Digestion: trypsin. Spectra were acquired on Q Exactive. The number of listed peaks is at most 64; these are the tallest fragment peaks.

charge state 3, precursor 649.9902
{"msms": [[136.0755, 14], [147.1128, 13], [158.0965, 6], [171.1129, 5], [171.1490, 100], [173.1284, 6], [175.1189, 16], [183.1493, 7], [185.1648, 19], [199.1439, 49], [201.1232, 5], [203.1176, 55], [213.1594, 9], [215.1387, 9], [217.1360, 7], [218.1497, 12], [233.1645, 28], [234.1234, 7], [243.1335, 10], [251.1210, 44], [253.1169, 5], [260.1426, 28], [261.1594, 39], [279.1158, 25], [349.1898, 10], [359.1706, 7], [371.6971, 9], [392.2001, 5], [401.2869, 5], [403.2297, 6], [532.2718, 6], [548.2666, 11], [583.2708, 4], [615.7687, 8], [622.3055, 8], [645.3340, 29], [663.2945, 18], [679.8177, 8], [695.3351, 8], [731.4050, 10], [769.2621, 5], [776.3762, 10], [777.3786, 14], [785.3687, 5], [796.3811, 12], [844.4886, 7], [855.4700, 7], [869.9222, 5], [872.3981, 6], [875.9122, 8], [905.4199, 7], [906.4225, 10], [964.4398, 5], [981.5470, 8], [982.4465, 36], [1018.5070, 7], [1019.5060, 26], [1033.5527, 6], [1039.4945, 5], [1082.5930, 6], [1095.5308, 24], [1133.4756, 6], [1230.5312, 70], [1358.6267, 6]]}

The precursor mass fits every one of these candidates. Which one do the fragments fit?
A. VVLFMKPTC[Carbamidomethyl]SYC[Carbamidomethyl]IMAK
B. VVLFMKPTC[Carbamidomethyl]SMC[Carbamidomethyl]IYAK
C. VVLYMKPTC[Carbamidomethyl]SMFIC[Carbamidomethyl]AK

A - VVLFMKPTC[Carbamidomethyl]SYC[Carbamidomethyl]IMAK. The b and y ions that match come to 12 for A, 10 for B and 3 for C.

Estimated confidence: confident, 99%
Fragment assignments: y1 +K at 147.1128, y2 +A at 218.1497, y3 +M at 349.1898, y5 +C[Carbamidomethyl]I at 622.3055, y6 +Y at 785.3687, y7 +S at 872.3981, y9 +TC[Carbamidomethyl] at 1133.4756, y10 +P at 1230.5312, y10++ at 615.7687, y11 +K at 1358.6267, y11++ at 679.8177, b2 +VV at 199.1439, y2-NH3 at 201.1232, a2 at 171.1490, internal PTC[Carbamidomethyl]SYC[Carbamidomethyl] at 769.2621, immonium Y at 136.0755
Looks chimeric with: FMLELDGTENK (2+), giving b2 at 279.1158, b3 at 392.2001, y5 at 548.2666, y6 at 663.2945, y7 at 776.3762, y8 at 905.4199, y9 at 1018.5070